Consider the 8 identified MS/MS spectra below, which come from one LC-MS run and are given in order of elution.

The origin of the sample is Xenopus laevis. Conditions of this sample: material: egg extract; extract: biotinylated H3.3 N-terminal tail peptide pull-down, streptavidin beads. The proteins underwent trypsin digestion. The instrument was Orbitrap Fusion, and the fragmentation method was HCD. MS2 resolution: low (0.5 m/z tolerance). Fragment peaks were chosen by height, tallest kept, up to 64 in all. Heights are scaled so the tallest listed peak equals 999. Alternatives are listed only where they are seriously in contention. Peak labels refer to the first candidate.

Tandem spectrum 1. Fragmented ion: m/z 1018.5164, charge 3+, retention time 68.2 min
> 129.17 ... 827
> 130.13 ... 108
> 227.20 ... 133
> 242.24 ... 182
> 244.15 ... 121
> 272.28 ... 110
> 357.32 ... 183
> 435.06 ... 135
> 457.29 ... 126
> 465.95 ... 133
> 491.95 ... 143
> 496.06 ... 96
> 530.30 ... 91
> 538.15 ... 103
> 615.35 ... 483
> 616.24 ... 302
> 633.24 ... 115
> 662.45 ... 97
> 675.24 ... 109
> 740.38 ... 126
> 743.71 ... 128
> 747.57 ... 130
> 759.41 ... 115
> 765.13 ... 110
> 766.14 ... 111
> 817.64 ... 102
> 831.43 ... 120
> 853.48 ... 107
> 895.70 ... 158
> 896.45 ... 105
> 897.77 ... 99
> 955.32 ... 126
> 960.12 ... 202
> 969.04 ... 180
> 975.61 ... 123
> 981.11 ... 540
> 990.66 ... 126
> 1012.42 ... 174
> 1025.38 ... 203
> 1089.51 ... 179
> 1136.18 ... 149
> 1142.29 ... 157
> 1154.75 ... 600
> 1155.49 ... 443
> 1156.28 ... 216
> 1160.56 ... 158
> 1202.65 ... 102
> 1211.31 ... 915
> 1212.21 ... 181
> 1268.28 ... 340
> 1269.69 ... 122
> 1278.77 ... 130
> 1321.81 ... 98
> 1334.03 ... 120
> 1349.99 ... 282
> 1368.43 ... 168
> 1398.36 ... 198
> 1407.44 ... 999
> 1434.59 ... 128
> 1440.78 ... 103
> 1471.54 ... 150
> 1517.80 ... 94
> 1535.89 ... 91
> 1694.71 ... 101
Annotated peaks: 615.35: y5; 743.71: y6; 895.70: y14²⁺; 960.12: y15²⁺; 1089.51: y17²⁺; 1154.75: y18²⁺; 1211.31: y19²⁺; 981.11: y23³⁺; 242.24: b2; 357.32: b3; 129.17: y1-H2O; 633.24: b5 or b10²⁺
Possible peptides:
1. IKDYLLMEEEFIRNQEQMKPLEEK - 99%
Theoretical neutral mass: 3052.5249 Da
Order not shown by the fragments: Y4-L5, F11-M18, P20-K24

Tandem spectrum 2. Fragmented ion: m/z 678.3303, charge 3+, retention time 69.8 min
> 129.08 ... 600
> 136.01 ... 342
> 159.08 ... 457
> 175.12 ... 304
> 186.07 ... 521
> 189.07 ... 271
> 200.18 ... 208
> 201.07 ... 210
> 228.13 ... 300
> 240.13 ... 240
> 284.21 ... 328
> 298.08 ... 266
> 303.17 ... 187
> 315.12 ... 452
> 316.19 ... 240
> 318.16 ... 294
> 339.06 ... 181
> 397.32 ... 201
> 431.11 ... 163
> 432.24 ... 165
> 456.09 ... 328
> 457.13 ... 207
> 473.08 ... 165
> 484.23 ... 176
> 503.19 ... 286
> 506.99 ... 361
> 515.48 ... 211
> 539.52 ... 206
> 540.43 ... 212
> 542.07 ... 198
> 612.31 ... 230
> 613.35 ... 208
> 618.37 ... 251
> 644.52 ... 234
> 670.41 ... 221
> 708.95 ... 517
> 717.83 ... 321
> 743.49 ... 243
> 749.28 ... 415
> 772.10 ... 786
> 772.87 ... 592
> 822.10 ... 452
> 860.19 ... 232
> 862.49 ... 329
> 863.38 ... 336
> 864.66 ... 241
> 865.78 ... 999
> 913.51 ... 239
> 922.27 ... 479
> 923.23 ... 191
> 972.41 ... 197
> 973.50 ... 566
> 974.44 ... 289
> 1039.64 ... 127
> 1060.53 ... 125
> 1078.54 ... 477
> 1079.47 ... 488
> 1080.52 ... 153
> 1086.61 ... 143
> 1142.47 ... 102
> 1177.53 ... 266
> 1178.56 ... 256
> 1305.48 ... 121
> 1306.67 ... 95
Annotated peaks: 318.16: y4; 503.19: y6; 618.37: y7; 749.28: y8; 862.49: y9; 1078.54: y11; 1177.53: y12; 717.83: y14²⁺; 860.19: y16²⁺; 186.07: b2; 315.12: b3; 129.08: y1-H2O; 1060.53: y11-H2O; 644.52: y13-H2O²⁺; 972.41: y18-H2O²⁺; 298.08: b3-NH3; 484.23: b4-NH3; 159.08: immonium W
Possible peptides:
1. ANEWVQQVSELMDGKGGGK - 99%
Theoretical neutral mass: 2031.9684 Da
Order not shown by the fragments: A1-N2, W4-V5, S9-E10, G14-K15, G16-K19

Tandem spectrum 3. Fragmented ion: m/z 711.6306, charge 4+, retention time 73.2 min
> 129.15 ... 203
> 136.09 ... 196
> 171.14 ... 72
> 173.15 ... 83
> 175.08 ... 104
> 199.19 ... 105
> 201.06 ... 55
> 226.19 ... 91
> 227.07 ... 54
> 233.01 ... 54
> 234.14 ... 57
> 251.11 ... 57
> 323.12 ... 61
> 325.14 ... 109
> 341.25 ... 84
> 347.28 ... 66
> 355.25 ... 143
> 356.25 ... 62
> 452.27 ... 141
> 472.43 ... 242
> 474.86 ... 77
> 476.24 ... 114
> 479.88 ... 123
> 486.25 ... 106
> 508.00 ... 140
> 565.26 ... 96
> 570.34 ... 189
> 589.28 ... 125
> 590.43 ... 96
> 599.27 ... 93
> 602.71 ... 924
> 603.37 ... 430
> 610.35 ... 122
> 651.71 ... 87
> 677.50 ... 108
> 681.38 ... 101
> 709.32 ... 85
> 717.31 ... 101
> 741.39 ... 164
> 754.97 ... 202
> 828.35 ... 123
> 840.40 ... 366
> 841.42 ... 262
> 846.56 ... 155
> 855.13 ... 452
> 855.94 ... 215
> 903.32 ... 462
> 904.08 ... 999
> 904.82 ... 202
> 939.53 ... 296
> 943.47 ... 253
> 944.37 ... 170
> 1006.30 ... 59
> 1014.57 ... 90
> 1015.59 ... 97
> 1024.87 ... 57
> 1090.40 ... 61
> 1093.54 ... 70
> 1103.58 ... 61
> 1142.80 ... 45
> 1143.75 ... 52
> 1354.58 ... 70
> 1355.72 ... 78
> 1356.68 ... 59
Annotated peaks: 175.08: y1; 476.24: y4; 589.28: y5; 717.31: y6; 943.47: y8; 472.43: y8²⁺; 1014.57: y9; 508.00: y9²⁺; 1142.80: y10; 1354.58: y12; 855.13: y15²⁺; 570.34: y15³⁺; 903.32: y16²⁺; 602.71: y16³⁺; 1103.58: y20²⁺; 709.32: b7; 355.25: b7²⁺; 840.40: b8; 939.53: b9; 828.35: y7-H2O; 610.35: a6; 681.38: a7 or b13²⁺; 846.56: y7 or y15-NH3²⁺; 944.37: y8 iso1
Possible peptides:
1. VPINTLAMVVPPQEPDKAPEQLATER - 99%
Theoretical neutral mass: 2842.4899 Da
Order not shown by the fragments: V1-L6, P12-E14, P15-D16, P19-E20, A23-E25

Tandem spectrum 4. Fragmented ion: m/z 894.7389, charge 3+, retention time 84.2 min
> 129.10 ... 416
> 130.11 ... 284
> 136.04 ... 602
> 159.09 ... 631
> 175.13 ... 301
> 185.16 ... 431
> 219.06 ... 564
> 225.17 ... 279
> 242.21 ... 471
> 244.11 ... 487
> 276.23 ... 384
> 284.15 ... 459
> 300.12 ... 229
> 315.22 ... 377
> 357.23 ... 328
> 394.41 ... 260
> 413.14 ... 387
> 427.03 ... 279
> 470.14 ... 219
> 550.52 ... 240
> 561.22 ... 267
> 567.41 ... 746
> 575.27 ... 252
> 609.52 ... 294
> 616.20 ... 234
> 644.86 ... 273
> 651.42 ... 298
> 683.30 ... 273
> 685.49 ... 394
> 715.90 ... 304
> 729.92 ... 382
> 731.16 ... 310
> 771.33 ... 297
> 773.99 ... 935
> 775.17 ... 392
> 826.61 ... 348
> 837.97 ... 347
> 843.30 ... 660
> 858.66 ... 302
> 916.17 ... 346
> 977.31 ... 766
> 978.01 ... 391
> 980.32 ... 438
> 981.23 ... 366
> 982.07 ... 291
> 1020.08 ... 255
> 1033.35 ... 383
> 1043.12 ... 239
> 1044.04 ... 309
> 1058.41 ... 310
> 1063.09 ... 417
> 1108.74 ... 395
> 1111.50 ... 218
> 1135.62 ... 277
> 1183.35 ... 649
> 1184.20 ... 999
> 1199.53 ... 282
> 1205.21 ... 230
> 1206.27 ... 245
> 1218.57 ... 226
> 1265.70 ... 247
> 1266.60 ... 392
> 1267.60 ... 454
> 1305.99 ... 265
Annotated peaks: 175.13: y1; 616.20: y5; 394.41: y7²⁺; 1135.62: y10; 1184.20: y23²⁺; 980.32: b9; 1265.70: b12; 977.31: b20²⁺; 159.09: a2; 136.04: immonium Y
Possible peptides:
1. EGESFATEESTPGGAPGYQGNRTPSR - 90%
Theoretical neutral mass: 2681.1954 Da
Order not shown by the fragments: E1-E3, S4-E9, S10-P12, G13-P16, G17-Q19, R22-S25

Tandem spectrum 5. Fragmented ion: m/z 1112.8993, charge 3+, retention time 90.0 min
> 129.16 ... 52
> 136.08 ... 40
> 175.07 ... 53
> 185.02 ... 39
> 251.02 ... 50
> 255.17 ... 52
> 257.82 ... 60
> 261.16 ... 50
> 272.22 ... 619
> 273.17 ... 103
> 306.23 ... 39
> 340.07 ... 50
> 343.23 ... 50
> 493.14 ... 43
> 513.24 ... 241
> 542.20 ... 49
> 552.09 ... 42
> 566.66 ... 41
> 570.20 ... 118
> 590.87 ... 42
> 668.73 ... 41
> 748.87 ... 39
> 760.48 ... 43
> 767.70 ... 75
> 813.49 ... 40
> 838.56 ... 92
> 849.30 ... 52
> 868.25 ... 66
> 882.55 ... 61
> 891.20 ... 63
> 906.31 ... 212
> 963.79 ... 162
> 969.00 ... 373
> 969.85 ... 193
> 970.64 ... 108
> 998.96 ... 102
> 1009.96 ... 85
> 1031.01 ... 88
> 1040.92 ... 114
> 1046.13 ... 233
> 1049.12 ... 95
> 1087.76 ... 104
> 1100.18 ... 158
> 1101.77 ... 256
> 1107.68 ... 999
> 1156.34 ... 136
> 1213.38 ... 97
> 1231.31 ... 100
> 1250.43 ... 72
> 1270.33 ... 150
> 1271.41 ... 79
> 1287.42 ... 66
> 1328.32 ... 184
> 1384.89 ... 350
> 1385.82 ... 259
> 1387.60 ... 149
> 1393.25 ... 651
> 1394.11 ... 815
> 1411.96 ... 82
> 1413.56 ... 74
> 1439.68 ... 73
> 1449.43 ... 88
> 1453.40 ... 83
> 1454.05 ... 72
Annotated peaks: 272.22: y2; 513.24: y4; 838.56: y7; 906.31: y16²⁺; 1156.34: y20²⁺; 1213.38: y21²⁺; 1270.33: y22²⁺; 969.00: y25³⁺; 570.20: b5; 813.49: b14²⁺; 255.17: y2-NH3; 185.02: b2-H2O; 552.09: b5-H2O; 882.55: b15-H2O²⁺; 542.20: a5
Possible peptides:
1. SDTEHNNNNIEEEVRTLFVSGLPIDIKPR - 90%
Theoretical neutral mass: 3335.6746 Da
Order not shown by the fragments: S1-E4, I10-E13, R15-L22, P23-D25, I26-K27, P28-R29

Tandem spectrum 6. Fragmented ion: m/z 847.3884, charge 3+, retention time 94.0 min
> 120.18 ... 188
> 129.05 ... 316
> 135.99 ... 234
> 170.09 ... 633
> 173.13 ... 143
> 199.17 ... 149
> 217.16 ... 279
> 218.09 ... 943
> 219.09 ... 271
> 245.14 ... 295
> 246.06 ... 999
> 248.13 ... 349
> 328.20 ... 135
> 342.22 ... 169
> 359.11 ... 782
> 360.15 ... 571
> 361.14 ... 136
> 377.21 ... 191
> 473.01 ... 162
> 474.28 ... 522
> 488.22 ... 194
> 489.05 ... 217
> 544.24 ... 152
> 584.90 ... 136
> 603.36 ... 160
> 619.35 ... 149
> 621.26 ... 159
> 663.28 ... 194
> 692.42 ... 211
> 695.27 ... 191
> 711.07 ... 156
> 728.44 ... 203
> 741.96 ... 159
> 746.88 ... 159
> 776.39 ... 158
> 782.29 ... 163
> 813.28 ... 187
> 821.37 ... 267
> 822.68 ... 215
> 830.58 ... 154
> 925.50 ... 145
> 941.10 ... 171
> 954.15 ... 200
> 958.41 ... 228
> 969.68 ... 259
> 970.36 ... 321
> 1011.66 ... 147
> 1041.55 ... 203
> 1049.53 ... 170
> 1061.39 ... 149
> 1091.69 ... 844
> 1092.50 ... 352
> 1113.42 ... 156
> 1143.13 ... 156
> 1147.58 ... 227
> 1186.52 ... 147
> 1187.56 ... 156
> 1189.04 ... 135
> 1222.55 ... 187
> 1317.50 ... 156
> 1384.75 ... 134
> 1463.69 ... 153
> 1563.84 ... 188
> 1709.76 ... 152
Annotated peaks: 248.13: y2; 377.21: y3; 474.28: y4; 621.26: y5; 692.42: y6; 821.37: y7; 958.41: y8; 1186.52: y10; 488.22: y12³⁺; 1563.84: y13; 782.29: y13²⁺; 969.68: y16²⁺; 1091.69: y18²⁺; 246.06: b2; 359.11: b3; 603.36: b5; 129.05: y1-H2O; 584.90: y10-H2O²⁺; 342.22: b3-NH3; 1061.39: b9-NH3; 218.09: a2; 120.18: immonium F
Possible peptides:
1. NMIPFDQMTFEDLHEAFPETK - 99%
Theoretical neutral mass: 2539.1399 Da
Order not shown by the fragments: N1-M2, P4-F5, D6-M8, F10-E11, D12-L13, T20-K21

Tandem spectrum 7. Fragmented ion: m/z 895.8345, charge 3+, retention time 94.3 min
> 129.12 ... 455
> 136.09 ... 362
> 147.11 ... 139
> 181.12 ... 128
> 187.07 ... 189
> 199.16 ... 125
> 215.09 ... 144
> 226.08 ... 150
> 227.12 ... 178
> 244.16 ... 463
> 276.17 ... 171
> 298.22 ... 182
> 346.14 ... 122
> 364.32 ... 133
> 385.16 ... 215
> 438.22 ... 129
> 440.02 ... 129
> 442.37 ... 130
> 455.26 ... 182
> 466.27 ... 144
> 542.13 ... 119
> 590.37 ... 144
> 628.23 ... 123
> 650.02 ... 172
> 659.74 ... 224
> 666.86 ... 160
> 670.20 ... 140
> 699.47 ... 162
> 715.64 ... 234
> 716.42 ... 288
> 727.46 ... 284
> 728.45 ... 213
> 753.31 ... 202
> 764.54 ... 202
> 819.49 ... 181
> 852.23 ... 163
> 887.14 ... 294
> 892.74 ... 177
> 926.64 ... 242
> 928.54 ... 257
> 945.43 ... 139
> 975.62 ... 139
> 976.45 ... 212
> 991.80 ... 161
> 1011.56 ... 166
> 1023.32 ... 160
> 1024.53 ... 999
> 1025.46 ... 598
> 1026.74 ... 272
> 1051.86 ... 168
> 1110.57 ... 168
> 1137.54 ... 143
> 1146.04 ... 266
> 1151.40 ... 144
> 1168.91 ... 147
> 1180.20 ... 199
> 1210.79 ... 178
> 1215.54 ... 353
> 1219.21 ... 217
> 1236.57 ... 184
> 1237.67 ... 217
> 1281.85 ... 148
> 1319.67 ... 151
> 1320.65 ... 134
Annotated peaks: 147.11: y1; 244.16: y2; 727.46: y7; 364.32: y7²⁺; 1024.53: y10; 1236.57: y12; 975.62: y18²⁺; 1215.54: y23²⁺; 129.12: y1-H2O; 226.08: y2-H2O; 227.12: y2-NH3; 716.42: b13-H2O²⁺; 136.09: immonium Y; 1025.46: y10 iso1
Possible peptides:
1. QQSAGYTPIFKDIIVPTVPSLSVPK - 90%
Theoretical neutral mass: 2684.4789 Da
Order not shown by the fragments: S3-T7, P8-I13, I14-V15, P16-V18, P19-V23

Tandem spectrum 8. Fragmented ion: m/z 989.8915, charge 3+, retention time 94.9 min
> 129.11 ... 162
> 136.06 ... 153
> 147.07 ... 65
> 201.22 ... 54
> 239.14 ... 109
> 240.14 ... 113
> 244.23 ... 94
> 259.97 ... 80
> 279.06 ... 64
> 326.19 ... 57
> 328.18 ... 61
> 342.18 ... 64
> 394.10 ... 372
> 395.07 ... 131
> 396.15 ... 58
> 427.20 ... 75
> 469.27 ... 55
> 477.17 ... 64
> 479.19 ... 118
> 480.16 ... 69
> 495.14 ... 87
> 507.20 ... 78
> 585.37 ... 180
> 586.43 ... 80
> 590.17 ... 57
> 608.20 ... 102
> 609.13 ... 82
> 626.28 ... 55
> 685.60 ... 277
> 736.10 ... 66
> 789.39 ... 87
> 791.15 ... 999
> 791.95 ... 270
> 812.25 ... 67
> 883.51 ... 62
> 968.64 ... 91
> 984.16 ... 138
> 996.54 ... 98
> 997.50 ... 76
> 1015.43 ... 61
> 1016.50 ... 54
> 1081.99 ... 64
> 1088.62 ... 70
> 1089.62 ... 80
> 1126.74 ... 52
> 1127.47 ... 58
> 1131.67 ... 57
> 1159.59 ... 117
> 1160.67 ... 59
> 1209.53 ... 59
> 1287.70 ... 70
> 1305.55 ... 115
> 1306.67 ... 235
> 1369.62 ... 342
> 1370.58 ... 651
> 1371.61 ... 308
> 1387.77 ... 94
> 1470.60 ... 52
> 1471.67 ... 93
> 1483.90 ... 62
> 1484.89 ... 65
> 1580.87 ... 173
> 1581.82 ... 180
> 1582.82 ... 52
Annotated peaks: 147.07: y1; 585.37: y5; 1088.62: y9; 1159.59: y10; 1287.70: y11; 1483.90: y13; 1580.87: y14; 791.15: y14²⁺; 968.64: y18²⁺; 328.18: b3; 1089.62: b10; 1387.77: b13; 1484.89: b14; 239.14: b2-H2O; 240.14: b2-NH3; 626.28: b6-NH3; 1015.43: b9-NH3; 1126.74: b21-H2O²⁺; 129.11: y1-H2O or b2²⁺; 789.39: b7-NH3 or b22-H2O³⁺; 984.16: precursor-H2O³⁺; 136.06: immonium Y; 586.43: y5 iso1; 1160.67: y10 iso1
Possible peptides:
1. QKADEAYLIGKGLPPVQAYLNIPDIIK - 99%
Theoretical neutral mass: 2966.6481 Da
Order not shown by the fragments: Q1-A3, D4-I9, K11-L13, P15-V16, Y19-I22, P23-I26